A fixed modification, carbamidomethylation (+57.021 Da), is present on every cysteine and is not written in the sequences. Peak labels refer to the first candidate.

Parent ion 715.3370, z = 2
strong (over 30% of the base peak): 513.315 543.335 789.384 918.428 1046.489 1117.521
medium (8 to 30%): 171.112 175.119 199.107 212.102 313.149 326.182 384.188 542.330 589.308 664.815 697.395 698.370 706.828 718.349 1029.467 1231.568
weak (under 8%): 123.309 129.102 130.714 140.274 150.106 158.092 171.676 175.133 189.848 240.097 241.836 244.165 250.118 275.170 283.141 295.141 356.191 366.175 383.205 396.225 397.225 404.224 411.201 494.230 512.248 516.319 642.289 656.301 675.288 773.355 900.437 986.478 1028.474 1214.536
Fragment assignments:
175.119,y1
404.224,y3
589.308,y5
718.349,y6
789.384,y7
918.428,y8
1046.489,y9
1117.521,y10
1231.568,y11
664.815,y12++
199.107,b2
313.149,b3
384.188,b4
512.248,b5
158.092,y1-NH3
1028.474,y9-H2O
1029.467,y9-NH3
1214.536,y11-NH3
656.301,y12-NH3++
295.141,b3-H2O
366.175,b4-H2O
171.112,a2
356.191,a4
706.828,precursor-NH3++
212.102,internal PN
283.141,internal PNA
411.201,internal PNAQ
Shortlist:
1. TPNAQEAEGQQTR: firm, 99%
Elemental formula: C56H92N20O24
Calculated mass: 1428.6593 Da
Mass error: +0.1 ppm
Intensity explained: 61%
Bonds covered: 10 of 12
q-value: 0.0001
Precursor neutral mass: 1428.659 Da
Residues whose order the peaks leave open: G9-Q10, Q11-T12

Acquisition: Species: Homo sapiens. Conditions of this sample: strain: HEK293T; material: cells; genotype: 3x-FLAG-viperin overexpression; treatment: anti-FLAG pull-down; extract: anti-FLAG immunoprecipitation. The proteins were cleaved with trypsin. Measured on Orbitrap Fusion (HCD).